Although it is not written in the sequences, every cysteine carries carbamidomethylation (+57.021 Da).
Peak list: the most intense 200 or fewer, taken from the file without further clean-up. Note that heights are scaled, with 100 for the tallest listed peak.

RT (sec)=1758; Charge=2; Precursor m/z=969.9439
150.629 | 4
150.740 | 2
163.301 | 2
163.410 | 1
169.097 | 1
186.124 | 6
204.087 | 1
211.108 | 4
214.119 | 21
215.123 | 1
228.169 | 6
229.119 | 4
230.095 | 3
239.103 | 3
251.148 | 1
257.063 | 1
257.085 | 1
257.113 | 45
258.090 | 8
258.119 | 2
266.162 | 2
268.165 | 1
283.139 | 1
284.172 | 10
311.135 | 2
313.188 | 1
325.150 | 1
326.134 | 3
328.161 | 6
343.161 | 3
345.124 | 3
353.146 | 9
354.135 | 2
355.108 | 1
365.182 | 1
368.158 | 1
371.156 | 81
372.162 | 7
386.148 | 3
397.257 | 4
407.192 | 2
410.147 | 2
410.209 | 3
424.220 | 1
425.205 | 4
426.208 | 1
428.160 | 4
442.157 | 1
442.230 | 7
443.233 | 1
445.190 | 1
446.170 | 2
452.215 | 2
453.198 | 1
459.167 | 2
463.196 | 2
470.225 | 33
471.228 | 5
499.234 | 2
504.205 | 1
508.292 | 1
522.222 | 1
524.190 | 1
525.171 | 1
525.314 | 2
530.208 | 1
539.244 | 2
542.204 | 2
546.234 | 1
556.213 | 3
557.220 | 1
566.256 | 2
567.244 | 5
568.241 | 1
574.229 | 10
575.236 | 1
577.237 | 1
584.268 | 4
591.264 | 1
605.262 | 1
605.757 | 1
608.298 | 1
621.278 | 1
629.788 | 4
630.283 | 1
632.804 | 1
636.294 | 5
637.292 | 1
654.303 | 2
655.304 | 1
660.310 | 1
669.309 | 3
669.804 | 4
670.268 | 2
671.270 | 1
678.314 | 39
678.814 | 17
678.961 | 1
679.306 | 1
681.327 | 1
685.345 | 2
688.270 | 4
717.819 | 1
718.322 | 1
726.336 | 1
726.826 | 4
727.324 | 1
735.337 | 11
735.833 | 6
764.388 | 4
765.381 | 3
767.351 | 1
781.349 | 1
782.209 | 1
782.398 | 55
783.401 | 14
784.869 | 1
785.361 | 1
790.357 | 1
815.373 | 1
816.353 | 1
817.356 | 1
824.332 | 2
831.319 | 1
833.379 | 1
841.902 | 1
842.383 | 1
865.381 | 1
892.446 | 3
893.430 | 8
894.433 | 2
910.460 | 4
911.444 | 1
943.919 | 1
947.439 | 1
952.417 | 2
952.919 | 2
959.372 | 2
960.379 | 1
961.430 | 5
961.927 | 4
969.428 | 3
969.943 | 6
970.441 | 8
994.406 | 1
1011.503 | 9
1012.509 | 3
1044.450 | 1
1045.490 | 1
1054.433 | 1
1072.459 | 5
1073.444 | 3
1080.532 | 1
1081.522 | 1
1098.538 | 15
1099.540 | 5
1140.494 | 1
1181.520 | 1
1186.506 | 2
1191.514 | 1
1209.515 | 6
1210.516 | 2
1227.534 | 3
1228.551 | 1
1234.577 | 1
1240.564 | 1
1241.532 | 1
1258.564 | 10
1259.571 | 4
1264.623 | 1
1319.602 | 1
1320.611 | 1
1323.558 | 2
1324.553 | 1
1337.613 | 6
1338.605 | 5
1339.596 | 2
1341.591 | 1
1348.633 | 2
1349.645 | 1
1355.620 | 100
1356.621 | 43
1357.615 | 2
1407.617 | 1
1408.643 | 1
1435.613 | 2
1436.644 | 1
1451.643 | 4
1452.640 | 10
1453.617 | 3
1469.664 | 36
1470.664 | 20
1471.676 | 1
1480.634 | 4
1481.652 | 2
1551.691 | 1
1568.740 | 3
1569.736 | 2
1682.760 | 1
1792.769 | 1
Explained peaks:
m/z 284.172: y2
m/z 397.257: y3
m/z 525.314: y4
m/z 685.345: y5
m/z 782.398: y6
m/z 910.460: y7
m/z 1011.503: y8
m/z 1098.538: y9
m/z 1258.564: y10
m/z 629.788: y10 2+
m/z 1355.620: y11
m/z 678.314: y11 2+
m/z 1469.664: y12
m/z 735.337: y12 2+
m/z 1568.740: y13
m/z 784.869: y13 2+
m/z 1682.760: y14
m/z 257.113: b2
m/z 371.156: b3
m/z 470.225: b4
m/z 584.268: b5
m/z 681.327: b6
m/z 1792.769: b15
m/z 266.162: y2-H2O
m/z 508.292: y4-NH3
m/z 893.430: y7-NH3
m/z 1080.532: y9-H2O
m/z 1240.564: y10-H2O
m/z 1241.532: y10-NH3
m/z 621.278: y10-NH3 2+
m/z 1337.613: y11-H2O
m/z 669.309: y11-H2O 2+
m/z 669.804: y11-NH3 2+
m/z 1451.643: y12-H2O
m/z 1452.640: y12-NH3
m/z 726.336: y12-H2O 2+
m/z 726.826: y12-NH3 2+
m/z 833.379: y14-NH3 2+
m/z 239.103: b2-H2O
m/z 353.146: b3-H2O
m/z 452.215: b4-H2O
m/z 453.198: b4-NH3
m/z 566.256: b5-H2O
m/z 567.244: b5-NH3
m/z 824.332: b7-NH3
m/z 229.119: a2
m/z 343.161: a3
m/z 442.230: a4
m/z 961.430: precursor-NH3 2+
m/z 969.943: precursor 2+
m/z 186.124: int VN-CO
m/z 214.119: int VN
m/z 230.095: int PC-CO
m/z 251.148: int LH
m/z 258.090: int PC
m/z 313.188: int VNV
m/z 328.161: int NVN
m/z 345.124: int PCS
m/z 386.148: int QPC
m/z 446.170: int PCST
m/z 459.167: int NPCS
m/z 499.234: int PCQL
m/z 539.244: int CQLH
m/z 574.229: int PCSTQ
m/z 636.294: int PCQLH
m/z 215.123: int VN isotope
m/z 258.119: b2 isotope
m/z 372.162: b3 isotope
m/z 443.233: a4 isotope
m/z 471.228: b4 isotope
m/z 575.236: int PCSTQ isotope
m/z 630.283: y10 2+ isotope
m/z 637.292: int PCQLH isotope
m/z 678.814: y11 2+ isotope
m/z 727.324: y12-NH3 2+ isotope
m/z 735.833: y12 2+ isotope
m/z 783.401: y6 isotope
m/z 894.433: y7-NH3 isotope
m/z 961.927: precursor-NH3 2+ isotope
m/z 970.441: precursor 2+ isotope
m/z 1012.509: y8 isotope
m/z 1099.540: y9 isotope
m/z 1259.571: y10 isotope
m/z 1338.605: y11-H2O isotope
m/z 1356.621: y11 isotope
m/z 1357.615: y11 2nd isotope
m/z 1470.664: y12 isotope
m/z 1471.676: y12 2nd isotope
m/z 1569.736: y13 isotope
Potential peptides: {"[Formyl]-EVNVNPCSTQPCQLHK": "85%"}
Modified residues: formylation on the N-terminus | Calculated mass: 1937.8724 Da | Share of listed intensity explained: 82% | Bonds covered: 14 of 15 | Source protein: NPC intracellular cholesterol transporter 2 (NPC2, F7CIW5) | Precursor neutral mass: 1937.873 Da | Residues whose order the peaks leave open: E1-V2

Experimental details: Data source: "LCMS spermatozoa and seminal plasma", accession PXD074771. Sample species: Equus caballus. Peptides were generated by digestion with trypsin. Note that the data were acquired on Q Exactive HF with HCD fragmentation.